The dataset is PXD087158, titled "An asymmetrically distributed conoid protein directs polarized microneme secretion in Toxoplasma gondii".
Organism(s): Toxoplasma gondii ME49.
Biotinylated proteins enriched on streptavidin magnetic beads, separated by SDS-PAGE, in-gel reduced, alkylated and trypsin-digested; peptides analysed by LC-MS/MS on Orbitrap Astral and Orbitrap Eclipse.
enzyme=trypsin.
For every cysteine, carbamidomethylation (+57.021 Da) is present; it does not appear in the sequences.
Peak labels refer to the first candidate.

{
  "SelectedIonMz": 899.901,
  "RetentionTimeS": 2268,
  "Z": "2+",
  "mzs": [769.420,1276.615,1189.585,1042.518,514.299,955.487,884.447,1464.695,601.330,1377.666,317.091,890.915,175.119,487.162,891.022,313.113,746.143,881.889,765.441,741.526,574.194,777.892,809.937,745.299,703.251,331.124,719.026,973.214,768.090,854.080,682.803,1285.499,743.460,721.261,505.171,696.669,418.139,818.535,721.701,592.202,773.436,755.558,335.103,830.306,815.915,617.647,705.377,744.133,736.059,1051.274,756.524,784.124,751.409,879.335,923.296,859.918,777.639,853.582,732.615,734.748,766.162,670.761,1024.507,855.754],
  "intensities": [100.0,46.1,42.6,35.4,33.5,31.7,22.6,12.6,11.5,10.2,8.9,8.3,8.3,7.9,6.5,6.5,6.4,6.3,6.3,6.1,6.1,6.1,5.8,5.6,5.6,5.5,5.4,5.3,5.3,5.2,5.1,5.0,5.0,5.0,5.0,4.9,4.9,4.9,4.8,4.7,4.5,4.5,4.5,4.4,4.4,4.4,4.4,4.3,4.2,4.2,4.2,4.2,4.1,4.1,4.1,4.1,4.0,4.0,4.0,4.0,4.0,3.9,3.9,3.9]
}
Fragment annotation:
175.119: y1+
514.299: y4+
601.330: y5+
769.420: y7+
884.447: y8+
955.487: y9+
1042.518: y10+
1189.585: y11+
1276.615: y12+
1377.666: y13+
1464.695: y14+
335.103: b3+
1285.499: b13+
751.409: y7-H2O+
1024.507: y10-H2O+
317.091: b3-H2O+
505.171: b5-H2O+
592.202: b6-H2O+
Call: SSCSTSFSADPASPIER (prob. 0.99)
Elemental formula: C73H115N21O30S
Theoretical neutral mass: 1797.7839 Da
Share of listed intensity explained: 63%
Bonds covered: 11 of 16
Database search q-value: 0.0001
Protein's organism: Toxoplasma gondii
Order not fixed by the main ion series: S1-C3, P11-A12, P14-E16